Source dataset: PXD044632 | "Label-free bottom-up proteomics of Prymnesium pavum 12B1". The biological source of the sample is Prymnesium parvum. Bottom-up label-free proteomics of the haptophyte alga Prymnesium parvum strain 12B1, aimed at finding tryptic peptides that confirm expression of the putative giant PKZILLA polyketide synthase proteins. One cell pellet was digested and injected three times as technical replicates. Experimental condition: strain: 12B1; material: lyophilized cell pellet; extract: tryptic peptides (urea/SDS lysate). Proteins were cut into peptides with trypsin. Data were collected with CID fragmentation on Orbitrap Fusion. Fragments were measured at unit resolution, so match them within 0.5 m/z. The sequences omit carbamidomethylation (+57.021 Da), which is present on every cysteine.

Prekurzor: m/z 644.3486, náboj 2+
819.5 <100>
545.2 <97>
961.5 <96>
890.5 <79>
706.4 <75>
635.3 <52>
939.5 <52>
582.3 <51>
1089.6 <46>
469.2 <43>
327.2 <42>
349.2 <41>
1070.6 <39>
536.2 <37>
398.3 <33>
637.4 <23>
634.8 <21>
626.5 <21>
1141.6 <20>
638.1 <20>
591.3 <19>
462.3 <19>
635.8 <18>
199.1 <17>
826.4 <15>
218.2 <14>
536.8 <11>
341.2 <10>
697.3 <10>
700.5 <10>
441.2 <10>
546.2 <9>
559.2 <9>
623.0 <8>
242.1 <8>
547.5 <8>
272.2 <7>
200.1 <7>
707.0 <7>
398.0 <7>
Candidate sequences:
1. VVQAALDEIMAK (prob. 0.99)
Modified residues: none | Chemical formula: C56H98N14O18S | Theoretical neutral mass: 1286.6904 Da | Precursor error: -6.0 ppm | Matched intensity: 80% | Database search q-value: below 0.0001 | Source protein: Bile salt export pump (AB1Y20_022868, A0AB34JDX3) | Taxon: Prymnesium parvum | Precursor neutral mass: 1286.683 Da | Stretches of unproven order: none
Matched peaks: 218.2 -> y2, 349.2 -> y3, 462.3 -> y4, 591.3 -> y5, 706.4 -> y6, 819.5 -> y7, 890.5 -> y8, 961.5 -> y9, 1089.6 -> y10, 545.2 -> y10^2, 199.1 -> b2, 327.2 -> b3, 398.3 -> b4, 469.2 -> b5, 582.3 -> b6, 697.3 -> b7, 826.4 -> b8, 939.5 -> b9, 1070.6 -> b10, 1141.6 -> b11, 441.2 -> a5, 635.3 -> precursor-H2O^2